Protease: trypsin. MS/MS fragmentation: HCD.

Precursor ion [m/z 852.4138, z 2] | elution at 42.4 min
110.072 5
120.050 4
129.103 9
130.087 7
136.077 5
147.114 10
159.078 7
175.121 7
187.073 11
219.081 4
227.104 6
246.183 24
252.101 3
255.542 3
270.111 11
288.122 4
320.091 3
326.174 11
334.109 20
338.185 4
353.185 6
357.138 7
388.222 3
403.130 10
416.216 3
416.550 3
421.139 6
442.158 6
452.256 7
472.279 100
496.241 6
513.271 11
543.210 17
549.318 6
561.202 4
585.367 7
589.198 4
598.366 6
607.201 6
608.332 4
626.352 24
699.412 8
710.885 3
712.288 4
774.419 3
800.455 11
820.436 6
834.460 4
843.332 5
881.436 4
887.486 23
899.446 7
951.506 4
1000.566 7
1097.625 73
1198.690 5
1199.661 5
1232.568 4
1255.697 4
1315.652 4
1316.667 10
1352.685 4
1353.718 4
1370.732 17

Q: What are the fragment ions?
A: y1 147.11, y2 246.18, y4 472.28, y5 585.37, y6 699.41, y7 800.46, y8 887.49, y9 1000.57, y10 1097.63, y10++ 549.32, y11 1198.69, y12 1255.70, y13 1370.73, b2 187.07, b3 334.11, b6 607.20, b12 1232.57, y1-H2O 129.10, y1-NH3 130.09, y13-NH3 1353.72, b3-CH4SO 270.11, b5-CH4SO 442.16, b6-CH4SO 543.21, b6-H2O 589.20, a2 159.08, internal-AM[Oxidation] 219.08, internal-PE 227.10, internal-M[Oxidation]N[Deamidated]G 320.09, internal-PEV 326.17, internal-LSTN 416.22, internal-M[Oxidation]N[Deamidated]GT 421.14, internal-PLSTN 513.27, internal-PLSTNI 626.35

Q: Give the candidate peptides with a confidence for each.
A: {"DAM[Oxidation]N[Deamidated]GTPLSTNIPEVK": 0.98}

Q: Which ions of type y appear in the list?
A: y1, y2, y4, y5, y6, y7, y8, y9, y10, y11, y12 and y13.

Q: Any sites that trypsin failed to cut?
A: No, none.

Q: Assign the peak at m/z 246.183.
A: What appears at m/z 246.183 is y2, namely the last 2 residues (VK), charge 1+.

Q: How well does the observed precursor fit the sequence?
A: Calc. m/z 852.4115, error +2.7 ppm.